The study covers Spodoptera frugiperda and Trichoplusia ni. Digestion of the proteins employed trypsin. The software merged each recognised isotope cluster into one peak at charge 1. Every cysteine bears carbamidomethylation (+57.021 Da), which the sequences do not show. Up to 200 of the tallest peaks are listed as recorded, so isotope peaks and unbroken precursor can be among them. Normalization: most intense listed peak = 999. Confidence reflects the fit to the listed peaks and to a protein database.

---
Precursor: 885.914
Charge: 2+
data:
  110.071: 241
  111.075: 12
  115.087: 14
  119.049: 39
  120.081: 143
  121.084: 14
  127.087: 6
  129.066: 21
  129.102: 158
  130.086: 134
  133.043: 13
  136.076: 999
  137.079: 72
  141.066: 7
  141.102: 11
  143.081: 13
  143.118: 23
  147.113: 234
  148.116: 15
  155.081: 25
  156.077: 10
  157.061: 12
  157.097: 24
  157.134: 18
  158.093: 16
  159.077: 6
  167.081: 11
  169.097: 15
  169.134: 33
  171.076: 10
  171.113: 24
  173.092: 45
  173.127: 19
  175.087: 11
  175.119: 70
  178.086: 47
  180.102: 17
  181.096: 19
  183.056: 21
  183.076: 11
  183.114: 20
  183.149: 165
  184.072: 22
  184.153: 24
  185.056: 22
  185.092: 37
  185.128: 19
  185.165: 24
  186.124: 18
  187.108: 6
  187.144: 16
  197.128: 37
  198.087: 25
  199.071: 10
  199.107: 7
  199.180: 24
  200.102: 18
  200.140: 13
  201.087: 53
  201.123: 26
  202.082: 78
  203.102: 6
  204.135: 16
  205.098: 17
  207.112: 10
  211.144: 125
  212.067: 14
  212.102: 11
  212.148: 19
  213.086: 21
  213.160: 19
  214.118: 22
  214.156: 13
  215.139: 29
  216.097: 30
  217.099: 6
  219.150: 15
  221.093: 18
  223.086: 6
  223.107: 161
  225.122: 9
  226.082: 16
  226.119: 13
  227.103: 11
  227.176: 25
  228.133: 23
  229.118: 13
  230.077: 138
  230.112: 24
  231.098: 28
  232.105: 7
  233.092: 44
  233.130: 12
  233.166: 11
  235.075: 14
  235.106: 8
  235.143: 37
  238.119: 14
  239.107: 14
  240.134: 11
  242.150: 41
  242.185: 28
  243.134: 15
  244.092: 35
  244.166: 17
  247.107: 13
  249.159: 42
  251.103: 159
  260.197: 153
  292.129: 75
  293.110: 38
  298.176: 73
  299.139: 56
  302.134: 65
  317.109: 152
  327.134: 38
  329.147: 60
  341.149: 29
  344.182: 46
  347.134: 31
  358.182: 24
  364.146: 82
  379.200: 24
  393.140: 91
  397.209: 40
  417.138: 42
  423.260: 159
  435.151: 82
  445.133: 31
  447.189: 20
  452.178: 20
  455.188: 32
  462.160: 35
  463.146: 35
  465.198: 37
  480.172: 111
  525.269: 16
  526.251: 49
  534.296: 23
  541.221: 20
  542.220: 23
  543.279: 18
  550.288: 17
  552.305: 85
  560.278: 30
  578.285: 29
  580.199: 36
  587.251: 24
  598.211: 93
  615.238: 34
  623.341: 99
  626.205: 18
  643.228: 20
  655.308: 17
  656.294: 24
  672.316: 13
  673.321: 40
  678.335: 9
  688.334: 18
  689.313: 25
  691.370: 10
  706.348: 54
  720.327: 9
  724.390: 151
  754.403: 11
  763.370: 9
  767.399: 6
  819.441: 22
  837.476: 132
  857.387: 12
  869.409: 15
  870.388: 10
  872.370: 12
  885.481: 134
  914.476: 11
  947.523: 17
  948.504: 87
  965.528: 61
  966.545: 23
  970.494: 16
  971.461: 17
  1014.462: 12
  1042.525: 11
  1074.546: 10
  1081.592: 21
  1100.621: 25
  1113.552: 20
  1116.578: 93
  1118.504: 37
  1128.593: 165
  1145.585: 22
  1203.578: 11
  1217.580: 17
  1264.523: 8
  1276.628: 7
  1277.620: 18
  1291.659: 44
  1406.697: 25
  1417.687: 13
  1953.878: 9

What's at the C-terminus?
It is lysine (K).

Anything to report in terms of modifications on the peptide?
None to report.

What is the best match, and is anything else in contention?
YSNDYYQLTAEYLK
ID confidence: very high
Not ruled out: n/a

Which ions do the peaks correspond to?
129.10 [y1-H2O], 130.09 [y1-NH3], 136.08 [imm(Y)], 137.08 [imm(Y) M+1], 147.11 [y1], 148.12 [y1 M+1], 155.08 [int. TA-H2O], 173.09 [int. TA], 183.08 [int. AE-H2O], 184.07 [int. SN-H2O], 187.14 [int. LT-CO], 197.13 [int. LT-H2O], 201.09 [int. AE], 202.08 [int. SN], 214.16 [int. QL-CO], 215.14 [int. LT], 223.11 [a2], 230.08 [int. ND], 233.09 [b2-H2O], 242.15 [int. QL], 242.19 [y2-H2O], 251.10 [b2], 260.20 [y2], 292.13 [int. YQ], 299.14 [int. YY-CO], 302.13 [int. TAE], 317.11 [int. SND], 327.13 [int. YY], 347.13 [b3-H2O], 393.14 [int. NDY], 423.26 [y3], 452.18 [a4], 462.16 [b4-H2O], 463.15 [b4-NH3], 465.20 [int. TAEY], 480.17 [b4], 534.30 [y4-H2O], 552.31 [y4], 615.24 [a5], 623.34 [y5], 626.21 [b5-NH3], 643.23 [b5], 724.39 [y6], 837.48 [y7], 947.52 [y8-H2O], 948.50 [y8-NH3], 965.53 [y8], 1128.59 [y9], 1291.66 [y10], 1406.70 [y11]

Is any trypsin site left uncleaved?
None.

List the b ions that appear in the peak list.
b2, b4 and b5.